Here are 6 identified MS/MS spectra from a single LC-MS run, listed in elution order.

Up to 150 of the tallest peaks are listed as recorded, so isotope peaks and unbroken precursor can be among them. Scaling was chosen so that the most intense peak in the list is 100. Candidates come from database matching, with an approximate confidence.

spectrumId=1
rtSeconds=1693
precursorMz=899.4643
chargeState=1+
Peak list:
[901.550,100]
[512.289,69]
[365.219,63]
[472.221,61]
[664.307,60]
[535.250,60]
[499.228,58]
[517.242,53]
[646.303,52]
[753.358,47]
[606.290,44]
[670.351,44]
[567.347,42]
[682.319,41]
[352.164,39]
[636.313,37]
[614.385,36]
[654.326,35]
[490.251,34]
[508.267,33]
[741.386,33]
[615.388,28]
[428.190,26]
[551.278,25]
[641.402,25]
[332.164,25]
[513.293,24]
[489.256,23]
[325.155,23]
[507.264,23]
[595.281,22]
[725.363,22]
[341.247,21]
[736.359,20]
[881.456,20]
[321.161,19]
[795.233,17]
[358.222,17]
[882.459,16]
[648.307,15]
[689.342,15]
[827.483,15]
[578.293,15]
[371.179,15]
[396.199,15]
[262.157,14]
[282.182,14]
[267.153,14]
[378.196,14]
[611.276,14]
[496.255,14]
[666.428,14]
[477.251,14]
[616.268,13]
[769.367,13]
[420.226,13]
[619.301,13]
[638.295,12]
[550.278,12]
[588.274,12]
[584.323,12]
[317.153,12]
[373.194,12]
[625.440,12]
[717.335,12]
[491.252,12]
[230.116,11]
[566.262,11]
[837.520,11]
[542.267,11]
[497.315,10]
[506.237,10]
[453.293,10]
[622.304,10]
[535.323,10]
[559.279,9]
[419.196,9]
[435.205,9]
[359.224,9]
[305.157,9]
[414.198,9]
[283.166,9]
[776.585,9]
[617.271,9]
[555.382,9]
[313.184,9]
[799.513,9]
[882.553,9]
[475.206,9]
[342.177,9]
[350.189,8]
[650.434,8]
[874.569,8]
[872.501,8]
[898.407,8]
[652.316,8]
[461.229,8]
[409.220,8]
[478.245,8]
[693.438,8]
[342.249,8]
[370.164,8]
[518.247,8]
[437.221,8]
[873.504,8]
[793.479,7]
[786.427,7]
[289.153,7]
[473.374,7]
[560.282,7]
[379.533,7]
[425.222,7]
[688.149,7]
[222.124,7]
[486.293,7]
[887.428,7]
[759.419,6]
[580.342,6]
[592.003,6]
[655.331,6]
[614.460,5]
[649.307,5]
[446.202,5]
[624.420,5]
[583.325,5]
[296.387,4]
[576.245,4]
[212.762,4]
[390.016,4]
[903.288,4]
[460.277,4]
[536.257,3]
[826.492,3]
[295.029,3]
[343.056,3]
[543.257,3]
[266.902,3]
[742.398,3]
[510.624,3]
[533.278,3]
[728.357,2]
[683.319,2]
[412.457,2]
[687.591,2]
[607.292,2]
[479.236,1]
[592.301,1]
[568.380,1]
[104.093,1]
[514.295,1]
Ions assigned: 230.116 b3; 289.153 a4; 317.153 b4; 365.219 y3; 370.164 b5-H2O; 437.221 internal AFFA; 507.264 a6; 512.289 y4; 513.293 y4 iso1; 514.295 y4 iso2; 517.242 b6-H2O; 518.247 b6-H2O iso1; 535.250 b6; 536.257 b6 iso1; 583.325 y5; 654.326 a7; 655.331 a7 iso1; 664.307 b7-H2O; 670.351 y6; 682.319 b7; 683.319 b7 iso1; 725.363 a8; 741.386 y7; 742.398 y7 iso1; 753.358 b8; 881.456 precursor-H2O; 882.459 precursor-H2O iso1
Best match: GTASAFFAK (confidence 99%)

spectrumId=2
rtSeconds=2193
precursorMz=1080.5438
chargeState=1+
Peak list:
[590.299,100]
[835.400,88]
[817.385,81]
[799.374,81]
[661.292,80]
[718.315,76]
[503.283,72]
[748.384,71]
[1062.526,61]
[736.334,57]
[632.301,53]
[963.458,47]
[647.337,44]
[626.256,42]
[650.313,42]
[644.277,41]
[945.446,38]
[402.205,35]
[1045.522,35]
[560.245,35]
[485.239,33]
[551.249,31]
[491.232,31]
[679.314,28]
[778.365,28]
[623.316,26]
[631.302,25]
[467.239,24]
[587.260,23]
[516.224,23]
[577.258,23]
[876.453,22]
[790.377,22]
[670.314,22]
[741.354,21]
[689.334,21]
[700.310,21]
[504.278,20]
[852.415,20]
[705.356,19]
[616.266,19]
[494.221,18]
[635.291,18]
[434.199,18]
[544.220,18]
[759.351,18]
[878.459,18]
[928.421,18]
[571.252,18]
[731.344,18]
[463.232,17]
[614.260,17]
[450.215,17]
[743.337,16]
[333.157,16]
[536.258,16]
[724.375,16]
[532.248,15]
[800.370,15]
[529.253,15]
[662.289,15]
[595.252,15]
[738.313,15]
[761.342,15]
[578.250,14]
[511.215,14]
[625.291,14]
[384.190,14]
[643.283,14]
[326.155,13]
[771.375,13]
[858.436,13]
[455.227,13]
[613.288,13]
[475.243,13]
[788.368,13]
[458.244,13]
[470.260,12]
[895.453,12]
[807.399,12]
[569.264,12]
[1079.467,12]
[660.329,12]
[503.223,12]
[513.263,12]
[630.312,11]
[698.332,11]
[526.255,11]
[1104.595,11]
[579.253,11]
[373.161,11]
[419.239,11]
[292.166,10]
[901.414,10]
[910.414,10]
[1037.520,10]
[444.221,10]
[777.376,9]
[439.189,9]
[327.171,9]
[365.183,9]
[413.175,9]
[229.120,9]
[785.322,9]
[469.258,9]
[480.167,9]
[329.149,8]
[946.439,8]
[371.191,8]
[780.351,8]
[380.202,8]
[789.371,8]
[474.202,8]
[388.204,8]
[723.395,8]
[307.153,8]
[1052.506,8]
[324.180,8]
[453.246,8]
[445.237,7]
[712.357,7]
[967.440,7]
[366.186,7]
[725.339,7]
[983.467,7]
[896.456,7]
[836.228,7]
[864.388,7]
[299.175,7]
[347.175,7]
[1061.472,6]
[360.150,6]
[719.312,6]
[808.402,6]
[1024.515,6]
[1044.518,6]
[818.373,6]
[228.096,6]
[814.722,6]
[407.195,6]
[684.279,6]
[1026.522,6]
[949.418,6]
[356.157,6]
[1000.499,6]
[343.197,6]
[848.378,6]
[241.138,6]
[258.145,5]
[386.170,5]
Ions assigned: 258.145 internal TGV; 333.157 b3; 434.199 b4; 463.232 a5; 474.202 b5-NH3; 491.232 b5; 503.283 y5; 504.278 y5 iso1; 560.245 b6-H2O; 578.250 b6; 579.253 b6 iso1; 590.299 y6; 630.312 y7-NH3; 647.337 y7; 661.292 b7-H2O; 662.289 b7-H2O iso1; 679.314 b7; 718.315 b8-H2O; 719.312 b8-H2O iso1; 731.344 y8-NH3; 736.334 b8; 748.384 y8; 807.399 a9; 808.402 a9 iso1; 817.385 b9-H2O; 818.373 b9-NH3; 835.400 b9; 895.453 y9; 896.456 y9 iso1; 945.446 b10-H2O; 946.439 b10-H2O iso1; 963.458 b10; 1062.526 precursor-H2O
Best match: GQFTGSTGVQV (confidence 99%)

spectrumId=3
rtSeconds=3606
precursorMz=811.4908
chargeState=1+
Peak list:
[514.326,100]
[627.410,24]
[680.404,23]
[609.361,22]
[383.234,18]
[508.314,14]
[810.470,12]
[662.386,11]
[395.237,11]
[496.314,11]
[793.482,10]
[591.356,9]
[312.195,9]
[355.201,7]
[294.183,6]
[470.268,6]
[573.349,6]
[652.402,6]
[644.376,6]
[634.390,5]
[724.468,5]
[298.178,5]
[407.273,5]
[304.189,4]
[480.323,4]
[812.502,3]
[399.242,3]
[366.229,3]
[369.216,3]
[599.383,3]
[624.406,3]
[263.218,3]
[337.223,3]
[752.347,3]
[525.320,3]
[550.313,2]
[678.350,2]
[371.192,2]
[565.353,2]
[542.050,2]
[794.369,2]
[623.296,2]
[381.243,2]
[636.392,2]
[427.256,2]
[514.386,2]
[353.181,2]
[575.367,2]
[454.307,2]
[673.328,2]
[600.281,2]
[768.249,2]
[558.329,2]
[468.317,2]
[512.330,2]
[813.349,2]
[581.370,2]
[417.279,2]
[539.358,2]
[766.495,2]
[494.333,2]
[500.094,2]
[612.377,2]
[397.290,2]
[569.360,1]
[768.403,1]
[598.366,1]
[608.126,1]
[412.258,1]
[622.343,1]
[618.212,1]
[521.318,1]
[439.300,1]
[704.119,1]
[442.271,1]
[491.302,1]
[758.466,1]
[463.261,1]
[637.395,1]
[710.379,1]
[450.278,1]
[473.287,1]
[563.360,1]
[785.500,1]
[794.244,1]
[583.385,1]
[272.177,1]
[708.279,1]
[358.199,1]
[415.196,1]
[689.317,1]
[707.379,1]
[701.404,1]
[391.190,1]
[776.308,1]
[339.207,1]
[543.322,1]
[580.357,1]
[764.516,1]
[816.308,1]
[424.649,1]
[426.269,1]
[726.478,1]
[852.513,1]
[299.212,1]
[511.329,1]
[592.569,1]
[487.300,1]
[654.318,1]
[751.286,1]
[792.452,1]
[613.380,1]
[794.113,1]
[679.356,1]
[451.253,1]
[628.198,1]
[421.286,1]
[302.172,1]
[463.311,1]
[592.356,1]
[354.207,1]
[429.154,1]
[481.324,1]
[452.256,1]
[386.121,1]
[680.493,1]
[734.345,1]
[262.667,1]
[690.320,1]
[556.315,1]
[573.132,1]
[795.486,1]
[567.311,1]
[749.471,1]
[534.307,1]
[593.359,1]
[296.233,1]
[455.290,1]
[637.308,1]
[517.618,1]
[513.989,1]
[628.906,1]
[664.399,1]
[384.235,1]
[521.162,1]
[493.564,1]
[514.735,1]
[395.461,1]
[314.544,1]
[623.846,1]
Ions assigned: 294.183 internal PLT-H2O; 298.178 b3; 304.189 y3; 312.195 internal PLT; 383.234 internal PLTA; 384.235 internal PLTA iso1; 395.237 b4; 417.279 y4; 421.286 internal PLPL; 480.323 a5; 481.324 a5 iso1; 496.314 y5-H2O; 508.314 b5; 514.326 y5; 581.370 a6; 591.356 b6-H2O; 592.356 b6-H2O iso1; 593.359 b6-H2O iso2; 609.361 b6; 627.410 y6; 652.402 a7; 662.386 b7-H2O; 680.404 b7; 724.468 y7; 793.482 precursor-H2O
Best match: SPLPLTAL (confidence 99%)

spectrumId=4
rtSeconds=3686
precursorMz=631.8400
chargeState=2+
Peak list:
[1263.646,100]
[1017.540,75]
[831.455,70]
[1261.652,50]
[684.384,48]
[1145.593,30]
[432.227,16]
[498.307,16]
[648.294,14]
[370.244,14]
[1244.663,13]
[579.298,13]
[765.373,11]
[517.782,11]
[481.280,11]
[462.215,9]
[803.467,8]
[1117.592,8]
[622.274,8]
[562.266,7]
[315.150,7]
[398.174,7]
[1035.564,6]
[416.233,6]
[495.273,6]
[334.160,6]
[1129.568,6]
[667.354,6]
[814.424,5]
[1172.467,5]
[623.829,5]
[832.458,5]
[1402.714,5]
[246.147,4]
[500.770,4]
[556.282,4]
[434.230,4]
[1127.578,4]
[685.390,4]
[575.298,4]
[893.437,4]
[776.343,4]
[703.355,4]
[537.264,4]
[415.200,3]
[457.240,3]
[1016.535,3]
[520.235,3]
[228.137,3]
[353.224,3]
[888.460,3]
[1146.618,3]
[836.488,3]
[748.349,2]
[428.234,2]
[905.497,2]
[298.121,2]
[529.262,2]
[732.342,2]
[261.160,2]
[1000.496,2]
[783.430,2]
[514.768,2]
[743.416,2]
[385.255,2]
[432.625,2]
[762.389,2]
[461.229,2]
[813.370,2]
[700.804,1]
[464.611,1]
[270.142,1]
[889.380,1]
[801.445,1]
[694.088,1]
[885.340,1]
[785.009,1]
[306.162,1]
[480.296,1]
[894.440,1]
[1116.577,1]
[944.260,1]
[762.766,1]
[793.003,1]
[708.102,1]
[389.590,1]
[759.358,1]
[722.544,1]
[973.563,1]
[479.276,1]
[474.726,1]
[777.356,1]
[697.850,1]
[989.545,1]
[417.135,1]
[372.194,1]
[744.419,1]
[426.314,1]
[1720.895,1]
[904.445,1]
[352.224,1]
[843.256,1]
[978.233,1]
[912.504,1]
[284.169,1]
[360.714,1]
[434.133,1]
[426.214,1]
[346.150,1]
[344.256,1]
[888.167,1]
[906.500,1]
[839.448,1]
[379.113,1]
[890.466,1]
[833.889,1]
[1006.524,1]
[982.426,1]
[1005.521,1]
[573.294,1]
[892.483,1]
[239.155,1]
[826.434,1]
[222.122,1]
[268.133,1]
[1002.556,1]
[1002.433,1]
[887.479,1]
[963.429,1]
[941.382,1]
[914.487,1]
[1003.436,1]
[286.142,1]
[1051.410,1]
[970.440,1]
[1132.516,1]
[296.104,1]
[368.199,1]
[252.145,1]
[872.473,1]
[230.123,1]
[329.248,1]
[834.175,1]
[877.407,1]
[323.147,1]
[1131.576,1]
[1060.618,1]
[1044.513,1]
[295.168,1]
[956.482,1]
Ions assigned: 228.137 y2-H2O; 239.155 b2-H2O; 246.147 y2; 306.162 internal WF-CO; 315.150 internal QW; 334.160 internal WF; 353.224 b3-NH3; 370.244 b3; 415.200 y3-NH3; 416.233 b6++; 428.234 internal IQW; 432.227 y3; 462.215 internal QWF; 480.296 b4-H2O; 481.280 b4-NH3; 498.307 b4; 520.235 internal WFW; 562.266 y4-NH3; 573.294 b8++; 575.298 internal IQWF; 579.298 y4; 648.294 internal QWFW; 667.354 b5-NH3; 684.384 b5; 685.390 b5 iso1; 748.349 y5-NH3; 765.373 y5; 803.467 a6; 814.424 b6-NH3; 831.455 b6; 832.458 b6 iso1; 893.437 y6; 894.440 y6 iso1; 989.545 a7; 1000.496 b7-NH3; 1006.524 y7; 1017.540 b7; 1117.592 a8; 1127.578 b8-H2O; 1145.593 b8
Best match: KQIQWFWQV (confidence 99%)

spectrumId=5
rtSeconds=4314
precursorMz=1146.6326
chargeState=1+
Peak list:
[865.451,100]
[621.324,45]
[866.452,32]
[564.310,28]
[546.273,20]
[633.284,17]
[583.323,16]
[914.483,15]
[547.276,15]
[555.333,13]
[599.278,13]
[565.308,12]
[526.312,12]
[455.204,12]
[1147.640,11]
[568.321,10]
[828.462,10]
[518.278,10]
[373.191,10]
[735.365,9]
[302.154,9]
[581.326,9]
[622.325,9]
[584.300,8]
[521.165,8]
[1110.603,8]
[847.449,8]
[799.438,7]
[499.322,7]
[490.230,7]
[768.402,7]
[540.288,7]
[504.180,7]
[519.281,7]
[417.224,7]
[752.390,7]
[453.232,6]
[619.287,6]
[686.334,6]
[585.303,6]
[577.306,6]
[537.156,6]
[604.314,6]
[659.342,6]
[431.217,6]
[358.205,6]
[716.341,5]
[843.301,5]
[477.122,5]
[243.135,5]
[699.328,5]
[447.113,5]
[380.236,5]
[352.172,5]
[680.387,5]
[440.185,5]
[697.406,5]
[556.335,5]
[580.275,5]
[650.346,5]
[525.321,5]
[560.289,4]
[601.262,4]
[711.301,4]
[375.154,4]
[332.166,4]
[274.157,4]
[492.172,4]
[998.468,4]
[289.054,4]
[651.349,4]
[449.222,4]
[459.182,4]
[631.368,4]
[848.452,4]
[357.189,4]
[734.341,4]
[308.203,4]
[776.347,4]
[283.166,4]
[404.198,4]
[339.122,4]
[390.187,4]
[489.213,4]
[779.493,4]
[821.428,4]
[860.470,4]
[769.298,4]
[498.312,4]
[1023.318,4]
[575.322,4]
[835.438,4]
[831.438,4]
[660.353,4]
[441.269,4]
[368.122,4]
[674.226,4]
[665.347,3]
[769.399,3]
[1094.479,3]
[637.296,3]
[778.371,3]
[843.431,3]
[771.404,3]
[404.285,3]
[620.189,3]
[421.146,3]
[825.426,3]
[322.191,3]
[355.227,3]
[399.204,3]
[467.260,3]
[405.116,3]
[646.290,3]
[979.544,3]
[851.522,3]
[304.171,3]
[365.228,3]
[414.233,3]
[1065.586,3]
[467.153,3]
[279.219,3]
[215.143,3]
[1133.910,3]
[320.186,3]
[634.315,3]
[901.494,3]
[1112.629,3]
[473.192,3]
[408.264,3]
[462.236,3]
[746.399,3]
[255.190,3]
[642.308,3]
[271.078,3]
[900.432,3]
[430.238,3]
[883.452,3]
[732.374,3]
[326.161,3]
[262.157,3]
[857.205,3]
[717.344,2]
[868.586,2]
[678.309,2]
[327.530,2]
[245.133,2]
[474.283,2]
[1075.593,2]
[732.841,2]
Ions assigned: 215.143 y2-H2O; 302.154 internal PFG; 308.203 internal PLP; 320.186 y3; 332.166 internal PFS; 399.204 internal PFGP; 449.222 internal FGPF; 467.260 y4; 498.312 a5; 526.312 b5; 546.273 internal PFGPF; 547.276 internal PFGPF iso1; 555.333 a6; 556.335 a6 iso1; 564.310 y5; 565.308 y5 iso1; 583.323 b6; 621.324 y6; 622.325 y6 iso1; 680.387 b7; 768.402 y7; 769.399 y7 iso1; 847.449 y8-H2O; 848.452 y8-H2O iso1; 865.451 y8; 866.452 y8 iso1; 914.483 b9; 1075.593 y10
Best match: APLPFGPFSTL (confidence 99%)

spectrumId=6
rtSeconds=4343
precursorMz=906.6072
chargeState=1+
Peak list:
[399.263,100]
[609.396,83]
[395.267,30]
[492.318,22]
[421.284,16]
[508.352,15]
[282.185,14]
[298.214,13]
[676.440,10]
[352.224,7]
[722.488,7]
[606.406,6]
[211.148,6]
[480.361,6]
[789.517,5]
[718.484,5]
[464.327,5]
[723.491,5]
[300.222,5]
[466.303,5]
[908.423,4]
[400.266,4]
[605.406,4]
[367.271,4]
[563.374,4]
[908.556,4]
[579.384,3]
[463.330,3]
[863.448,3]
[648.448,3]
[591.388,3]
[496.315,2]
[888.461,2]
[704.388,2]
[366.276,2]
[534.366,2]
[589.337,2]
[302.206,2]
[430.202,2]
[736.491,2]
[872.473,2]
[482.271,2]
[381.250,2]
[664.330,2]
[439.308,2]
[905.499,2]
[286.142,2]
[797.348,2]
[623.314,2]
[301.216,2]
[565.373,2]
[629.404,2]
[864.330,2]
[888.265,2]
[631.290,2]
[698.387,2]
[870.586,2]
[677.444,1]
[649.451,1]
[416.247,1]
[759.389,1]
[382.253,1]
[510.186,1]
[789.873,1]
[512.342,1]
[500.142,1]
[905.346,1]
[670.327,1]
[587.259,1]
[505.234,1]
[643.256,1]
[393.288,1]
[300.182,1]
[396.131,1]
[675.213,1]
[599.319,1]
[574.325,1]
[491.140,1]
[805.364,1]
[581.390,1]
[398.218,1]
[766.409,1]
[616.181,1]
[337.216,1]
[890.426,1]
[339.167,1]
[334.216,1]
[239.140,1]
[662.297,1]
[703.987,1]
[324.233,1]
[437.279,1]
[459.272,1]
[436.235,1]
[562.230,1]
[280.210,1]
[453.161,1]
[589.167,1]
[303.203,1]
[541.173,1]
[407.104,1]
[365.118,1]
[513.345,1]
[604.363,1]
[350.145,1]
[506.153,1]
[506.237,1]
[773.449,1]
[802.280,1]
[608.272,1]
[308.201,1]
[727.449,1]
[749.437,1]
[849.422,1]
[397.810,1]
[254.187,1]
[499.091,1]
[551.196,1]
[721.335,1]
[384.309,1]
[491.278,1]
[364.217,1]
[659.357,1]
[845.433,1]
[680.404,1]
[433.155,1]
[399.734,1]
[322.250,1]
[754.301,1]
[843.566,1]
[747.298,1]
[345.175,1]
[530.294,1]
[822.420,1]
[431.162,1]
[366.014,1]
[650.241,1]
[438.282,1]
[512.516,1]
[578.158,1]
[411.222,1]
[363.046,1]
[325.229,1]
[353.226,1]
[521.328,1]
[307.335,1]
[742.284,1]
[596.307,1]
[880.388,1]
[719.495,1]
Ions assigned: 211.148 internal IP; 282.185 internal PLA; 298.214 b3; 302.206 y3; 308.201 internal PIP; 324.233 internal LIP; 367.271 a4; 381.250 y4-H2O; 395.267 b4; 399.263 y4; 400.266 y4 iso1; 421.284 internal IPIP; 480.361 a5; 492.318 internal PIPLA; 508.352 b5; 512.342 y5; 605.406 b6; 609.396 y6; 718.484 b7; 719.495 b7 iso1; 722.488 y7; 723.491 y7 iso1; 789.517 b8
Best match: ALIPIPLAV (confidence 99%)

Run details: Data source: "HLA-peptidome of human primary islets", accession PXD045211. Origin (species): Homo sapiens. Sample conditions: material: pancreatic islets; clinical group: non-diabetic donor; treatment: none (untreated); extract: HLA class I-bound peptides (W6/32 immunoprecipitation). No protease was used to prepare these peptides. Spectra from timsTOF SCP.